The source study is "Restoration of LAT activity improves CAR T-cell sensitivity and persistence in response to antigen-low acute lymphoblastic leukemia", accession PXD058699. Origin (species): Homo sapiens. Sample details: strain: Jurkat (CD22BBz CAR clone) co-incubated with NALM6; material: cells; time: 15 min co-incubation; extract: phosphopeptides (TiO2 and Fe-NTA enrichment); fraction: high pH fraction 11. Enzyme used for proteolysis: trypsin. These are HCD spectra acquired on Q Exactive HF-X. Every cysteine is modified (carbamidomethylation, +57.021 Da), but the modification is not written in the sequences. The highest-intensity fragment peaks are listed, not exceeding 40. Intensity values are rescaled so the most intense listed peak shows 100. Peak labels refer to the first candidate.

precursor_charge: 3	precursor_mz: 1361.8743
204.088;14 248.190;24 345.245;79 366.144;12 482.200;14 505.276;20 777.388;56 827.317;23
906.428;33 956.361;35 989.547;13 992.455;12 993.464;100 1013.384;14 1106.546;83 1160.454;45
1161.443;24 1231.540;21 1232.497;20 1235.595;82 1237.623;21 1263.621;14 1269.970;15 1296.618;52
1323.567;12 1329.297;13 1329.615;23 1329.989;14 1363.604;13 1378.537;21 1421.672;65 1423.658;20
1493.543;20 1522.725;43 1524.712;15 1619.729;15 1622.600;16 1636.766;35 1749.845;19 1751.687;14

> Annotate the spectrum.
y2 248.19 | y3 345.25 | y4 505.28 | y7 777.39 | y8 906.43 | y9 993.46 | y10 1106.55 | y11 1235.60 | y12 1421.67 | y13 1522.73 | y14 1636.77 | y15 1749.85 | b5 482.20 | b8 827.32 | b9 956.36 | b10 1013.38 | b11 1160.45 | b13 1378.54 | b14 1493.54 | b15 1622.60 | y14-NH3 1619.73

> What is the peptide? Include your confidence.
GEGTHSEEEGFAM[Oxidation]DEEDS[Phospho]DGELNTWELSEGTNCPPK[Label:2H(4)]
Assignment confidence: very high
Other candidates: none

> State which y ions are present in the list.
y2, y3, y4, y7, y8, y9, y10, y11, y12, y13, y14 and y15.

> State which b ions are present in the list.
b5, b8, b9, b10, b11, b13, b14 and b15.